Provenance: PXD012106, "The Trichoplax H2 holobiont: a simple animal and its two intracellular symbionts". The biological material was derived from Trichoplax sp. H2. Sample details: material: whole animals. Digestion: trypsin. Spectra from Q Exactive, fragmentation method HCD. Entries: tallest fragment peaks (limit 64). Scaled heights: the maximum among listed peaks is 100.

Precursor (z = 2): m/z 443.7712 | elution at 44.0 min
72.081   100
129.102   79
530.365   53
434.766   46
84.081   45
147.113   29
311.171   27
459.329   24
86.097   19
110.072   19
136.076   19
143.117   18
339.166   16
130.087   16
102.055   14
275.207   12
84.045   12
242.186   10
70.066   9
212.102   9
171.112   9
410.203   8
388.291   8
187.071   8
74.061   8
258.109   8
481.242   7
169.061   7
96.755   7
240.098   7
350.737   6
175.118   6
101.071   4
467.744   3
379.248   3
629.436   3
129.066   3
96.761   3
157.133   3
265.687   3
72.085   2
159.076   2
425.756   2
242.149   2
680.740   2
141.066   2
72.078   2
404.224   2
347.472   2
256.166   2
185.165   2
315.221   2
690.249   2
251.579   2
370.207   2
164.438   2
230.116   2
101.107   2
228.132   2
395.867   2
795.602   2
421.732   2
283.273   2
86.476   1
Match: EGAVAALKK (prob. 0.99)
Elemental formula: C39H71N11O12 | Calculated mass: 885.5284 Da | Error: -0.6 ppm | Matched intensity: 80% | Residues whose order the peaks leave open: none
Assignments: Imm-V = 72.081, Imm-E-H2O = 84.045, Imm-K-NH3 = 84.081, Imm-L/I = 86.097, int. GA-CO = 101.071, Imm-K = 101.107, a1 = 102.055, int. GA = 129.066, y1-H2O = 129.102, y1-NH3 = 130.087, int. AV-CO = 143.117, y1 = 147.113, a2 = 159.076, b2-H2O = 169.061, int. AV = 171.112, b2 = 187.071, int. GAV = 228.132, a3 = 230.116, b3-H2O = 240.098, int. AVA = 242.149, int. LK = 242.186, int. AAL = 256.166, b3 = 258.109, y5(2+) = 265.687, y2 = 275.207, y6(2+) = 315.221, b4-H2O = 339.166, y7(2+) = 350.737, y8(2+) = 379.248, y3 = 388.291, b5-H2O = 410.203, precursor-H2O(2+) = 434.766, y4 = 459.329, b6-H2O = 481.242, y5 = 530.365, y6 = 629.436